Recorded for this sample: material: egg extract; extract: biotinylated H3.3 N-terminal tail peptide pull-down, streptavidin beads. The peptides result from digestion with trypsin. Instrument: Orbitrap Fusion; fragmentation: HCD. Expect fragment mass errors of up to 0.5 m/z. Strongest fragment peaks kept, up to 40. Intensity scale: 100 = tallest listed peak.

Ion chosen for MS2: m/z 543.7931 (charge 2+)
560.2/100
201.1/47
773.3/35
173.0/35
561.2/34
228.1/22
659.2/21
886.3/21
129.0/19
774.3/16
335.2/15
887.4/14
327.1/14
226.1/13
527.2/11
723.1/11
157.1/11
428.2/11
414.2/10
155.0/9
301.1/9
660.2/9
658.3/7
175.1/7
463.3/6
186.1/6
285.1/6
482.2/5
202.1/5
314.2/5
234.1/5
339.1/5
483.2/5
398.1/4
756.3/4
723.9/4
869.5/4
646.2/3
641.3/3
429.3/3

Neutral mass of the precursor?
1085.572 Da, obtained as 2 × (m/z − 1.00728).

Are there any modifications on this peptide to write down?
Nope.

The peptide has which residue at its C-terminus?
Lysine, symbol K.

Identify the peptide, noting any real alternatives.
AEINVPQTSK, probability 99%

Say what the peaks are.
{"y2": 234.1, "y3": 335.2, "y4": 463.3, "y5": 560.2, "y6": 659.2, "y7": 773.3, "y8": 886.3, "b2": 201.1, "b3": 314.2, "b4": 428.2, "b5": 527.2, "y1-18": 129.0, "y6-18": 641.3, "y7-17": 756.3, "y8-17": 869.5, "a2": 173.0, "b4 iso1": 429.3, "y5 iso1": 561.2, "y6 iso1": 660.2, "y7 iso1": 774.3, "y8 iso1": 887.4}